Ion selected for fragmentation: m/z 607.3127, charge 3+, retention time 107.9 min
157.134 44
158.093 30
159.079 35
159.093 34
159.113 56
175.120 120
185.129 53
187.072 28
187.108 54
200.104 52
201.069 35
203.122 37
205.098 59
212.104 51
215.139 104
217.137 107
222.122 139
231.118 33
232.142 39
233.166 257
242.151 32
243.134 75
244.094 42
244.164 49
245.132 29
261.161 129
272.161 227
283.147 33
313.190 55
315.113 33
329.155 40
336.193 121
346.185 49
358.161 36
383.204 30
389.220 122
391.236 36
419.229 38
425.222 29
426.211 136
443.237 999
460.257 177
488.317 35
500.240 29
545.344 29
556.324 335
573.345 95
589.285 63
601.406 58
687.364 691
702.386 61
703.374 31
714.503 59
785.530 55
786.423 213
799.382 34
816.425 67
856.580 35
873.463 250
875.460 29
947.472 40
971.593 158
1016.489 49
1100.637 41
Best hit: FLQAIENMSVMLPNGR (high, 99%)
Modified residues: none
Monoisotopic mass: 1818.9121 Da
Explained intensity: 77%
Cleavages seen: 14 of 15
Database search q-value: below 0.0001
Residues whose order the peaks leave open: F1-L2
Peaks accounted for: 175.120 = y1; 232.142 = y2; 346.185 = y3; 443.237 = y4; 222.122 = y4^2; 556.324 = y5; 687.364 = y6; 786.423 = y7; 873.463 = y8; 261.161 = b2; 389.220 = b3; 460.257 = b4; 573.345 = b5; 702.386 = b6; 816.425 = b7; 947.472 = b8; 158.093 = y1-NH3; 329.155 = y3-NH3; 426.211 = y4-NH3; 1016.489 = b9-H2O; 233.166 = a2; 545.344 = a5; 157.134 = internal AI-CO; 159.113 = internal SV-CO; 185.129 = internal AI; 187.108 = internal SV; 200.104 = internal QA; 203.122 = internal VM-CO; 212.104 = internal PN; 215.139 = internal IE-CO; 217.137 = internal ML-CO; 231.118 = internal VM; 242.151 = internal LQ; 243.134 = internal IE; 244.094 = internal EN; 245.132 = internal ML; 313.190 = internal LQA

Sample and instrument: The material is from Bombyx mori. Experimental condition: material: whole animal; time: pupa, day 3 post-pupation; stage: pupa. The proteins underwent trypsin digestion. Run on Orbitrap Exploris 480, fragmented with HCD.